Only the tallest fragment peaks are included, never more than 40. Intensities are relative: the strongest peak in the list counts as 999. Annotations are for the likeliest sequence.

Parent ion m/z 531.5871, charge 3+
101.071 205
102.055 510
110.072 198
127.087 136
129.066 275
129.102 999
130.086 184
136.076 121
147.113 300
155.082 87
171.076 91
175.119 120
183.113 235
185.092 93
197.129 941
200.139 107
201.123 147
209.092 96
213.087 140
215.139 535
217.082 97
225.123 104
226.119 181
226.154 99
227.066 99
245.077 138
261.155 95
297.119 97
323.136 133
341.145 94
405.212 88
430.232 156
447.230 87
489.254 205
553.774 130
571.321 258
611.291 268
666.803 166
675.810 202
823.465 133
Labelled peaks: y1 +K (147.11); y2 +N (261.16); y4 +GS (405.21); y9++ (489.25); y10++ +E (553.77); y11++ +D (611.29); y12++ +E (675.81); b12++ (666.80); y1-H2O (129.10); y1-NH3 (130.09); b2-H2O (225.12); a1 (102.06); a2 (215.14)
Top candidate: EIEDETDRVTGSNK, probability 0.99
Modified residues: none
Formula: C63H105N19O29
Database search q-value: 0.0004
Observed mass: 1591.739 Da
Stretches of unproven order: E1-I2, T6-T10, G11-S12

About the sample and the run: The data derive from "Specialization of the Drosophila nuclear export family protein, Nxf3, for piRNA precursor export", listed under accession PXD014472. The biological material was derived from Drosophila melanogaster. Sample conditions: strain: w1118; material: ovary; genotype: wild type (control); time: 3-5 days old; treatment: Nxf3 immunoprecipitation; extract: anti-Nxf3 immunoprecipitate, on-bead trypsin digest. Cleaved with trypsin. How were the spectra acquired? On Q Exactive HF, using HCD.